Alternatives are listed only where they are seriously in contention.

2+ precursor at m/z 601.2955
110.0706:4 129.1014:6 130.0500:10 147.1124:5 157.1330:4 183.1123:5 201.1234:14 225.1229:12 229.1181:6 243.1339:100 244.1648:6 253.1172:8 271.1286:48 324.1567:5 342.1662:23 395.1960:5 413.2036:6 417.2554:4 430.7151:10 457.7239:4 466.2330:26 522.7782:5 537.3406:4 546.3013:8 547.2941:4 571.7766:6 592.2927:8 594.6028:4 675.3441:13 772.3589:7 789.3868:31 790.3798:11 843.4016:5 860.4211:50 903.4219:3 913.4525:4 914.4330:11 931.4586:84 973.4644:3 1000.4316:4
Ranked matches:
1. (+42.01)-DIAANEENRK	firm
Modifications: acetylation on the N-terminus; Formula: C48H80N16O20; Precursor mass error: +2.5 ppm; Matched intensity: 84%; Backbone bonds with an ion: 8 of 9; From protein: Adapter SH3BGRL (SH3BGRL, O75368); Organism: Homo sapiens; Observed mass: 1200.576 Da; Stretches of unproven order: N8-R9
Fragment ions:
a2 243.1339
y8 931.4586
y7 860.4211
b2 271.1286
y6 789.3868
y8²⁺ 466.2330
b3 342.1662
y5 675.3441
y8-NH3 914.4330
y7²⁺ 430.7151
a1 130.0500
y4 546.3013
b2-H2O 253.1172
precursor-H2O²⁺ 592.2927
y6-NH3 772.3589
b4 413.2036
y1-H2O 129.1014
y7-NH3 843.4016
y6²⁺ 395.1960
y1 147.1124
y9²⁺ 522.7782
b3-H2O 324.1567
y3 417.2554
y8-H2O 913.4525
y8-NH3²⁺ 457.7239

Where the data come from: The sample under study is from Homo sapiens. Enzyme used for proteolysis: trypsin. Fragmentation technique: HCD.